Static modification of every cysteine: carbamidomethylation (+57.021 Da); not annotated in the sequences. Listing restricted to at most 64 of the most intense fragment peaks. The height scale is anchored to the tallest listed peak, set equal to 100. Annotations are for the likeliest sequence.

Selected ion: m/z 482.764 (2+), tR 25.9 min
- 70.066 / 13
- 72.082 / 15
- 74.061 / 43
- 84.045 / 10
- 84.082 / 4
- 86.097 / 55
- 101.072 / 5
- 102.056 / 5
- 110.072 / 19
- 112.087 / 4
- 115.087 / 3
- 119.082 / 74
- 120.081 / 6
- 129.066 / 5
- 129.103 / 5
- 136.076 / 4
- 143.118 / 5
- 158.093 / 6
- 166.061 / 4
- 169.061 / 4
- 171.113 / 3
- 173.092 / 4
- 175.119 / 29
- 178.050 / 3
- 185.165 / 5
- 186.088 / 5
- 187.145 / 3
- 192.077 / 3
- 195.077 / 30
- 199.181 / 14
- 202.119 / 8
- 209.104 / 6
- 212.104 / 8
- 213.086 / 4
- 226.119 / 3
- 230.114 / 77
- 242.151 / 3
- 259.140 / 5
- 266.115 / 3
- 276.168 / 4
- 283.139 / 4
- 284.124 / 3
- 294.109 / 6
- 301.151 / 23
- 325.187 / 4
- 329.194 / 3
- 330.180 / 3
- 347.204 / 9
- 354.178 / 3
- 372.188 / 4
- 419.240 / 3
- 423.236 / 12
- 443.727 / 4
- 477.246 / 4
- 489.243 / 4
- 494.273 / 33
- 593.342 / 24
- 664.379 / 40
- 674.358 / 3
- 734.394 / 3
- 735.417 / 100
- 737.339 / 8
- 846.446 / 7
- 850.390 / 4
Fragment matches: 175.119 y1, 276.168 y2, 347.204 y3, 494.273 y4, 593.342 y5, 664.379 y6, 735.417 y7, 230.114 b2, 301.151 b3, 372.188 b4, 158.093 y1-NH3, 259.140 y2-NH3, 329.194 y3-H2O, 330.180 y3-NH3, 477.246 y4-NH3, 846.446 y8-NH3, 423.236 y8-H2O^2, 212.104 b2-H2O, 213.086 b2-NH3, 283.139 b3-H2O, 284.124 b3-NH3, 354.178 b4-H2O, 74.061 a1, 202.119 a2, 143.118 internal AV-CO, 171.113 internal AV, 173.092 internal AT, 242.151 internal AAV, 72.082 immonium V, 84.045 immonium Q-NH3, 101.072 immonium Q, 112.087 immonium R-NH3, 120.081 immonium F
Assignment: TQAAVFATR (confidence 0.99)
Modified residues: none
Theoretical neutral mass: 963.5138 Da
Bonds covered: 7 of 8
Protein: Two-component system response regulator (FRAAL2290, Q0RNE9)
Location: 170-178
Measured neutral mass: 963.513 Da

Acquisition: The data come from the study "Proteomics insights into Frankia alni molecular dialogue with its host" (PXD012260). Source organism: Frankia alni ACN14a. Conditions of this sample: strain: ACN14a. enzyme=trypsin. Acquisition was done on Q Exactive.